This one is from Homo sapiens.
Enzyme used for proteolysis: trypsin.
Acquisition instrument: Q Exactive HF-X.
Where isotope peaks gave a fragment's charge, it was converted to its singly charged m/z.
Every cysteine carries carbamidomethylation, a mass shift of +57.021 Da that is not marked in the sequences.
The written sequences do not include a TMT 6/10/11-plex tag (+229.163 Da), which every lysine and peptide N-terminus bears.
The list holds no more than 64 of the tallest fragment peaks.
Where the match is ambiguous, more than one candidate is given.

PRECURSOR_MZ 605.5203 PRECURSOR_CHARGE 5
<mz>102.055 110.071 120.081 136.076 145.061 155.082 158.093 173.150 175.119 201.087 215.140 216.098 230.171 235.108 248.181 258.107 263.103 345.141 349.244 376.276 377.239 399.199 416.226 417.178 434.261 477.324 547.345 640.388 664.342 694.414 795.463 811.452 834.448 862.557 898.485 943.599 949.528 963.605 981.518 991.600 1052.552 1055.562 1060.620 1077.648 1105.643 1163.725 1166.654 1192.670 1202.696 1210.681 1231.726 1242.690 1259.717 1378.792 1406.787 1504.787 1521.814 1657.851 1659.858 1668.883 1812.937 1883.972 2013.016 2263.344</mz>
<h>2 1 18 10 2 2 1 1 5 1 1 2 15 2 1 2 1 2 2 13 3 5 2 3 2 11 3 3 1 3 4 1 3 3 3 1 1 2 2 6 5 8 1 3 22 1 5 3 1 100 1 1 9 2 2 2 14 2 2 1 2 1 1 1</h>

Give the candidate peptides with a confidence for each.
FQKENPGFDFSGAEISGNYTK (confidence 99%)

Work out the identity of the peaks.
b5	1105.643
Imm-F	120.081
tag ion	230.171
b9	1521.814
y1	376.276
y2	477.324
Imm-Y	136.076
b7	1259.717
b4	991.600
b1	377.239
PGFD internal	417.178
a5	1077.648
y3	640.388
b3	862.557
y6	898.485
GAE internal	258.107
b8	1406.787
b12	1812.937
Imm-E	102.055
a8	1378.792
a1	349.244
SGAE internal	345.141
b9-NH3	1504.787
SGA internal	216.098
a4	963.605
y5	811.452
b10	1668.883
b14	2013.016
b6	1202.696
b7-NH3	1242.690
b13	1883.972
a7	1231.726

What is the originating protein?
NudC domain-containing protein 2 (NUDCD2, Q8WVJ2), residues 127 to 147.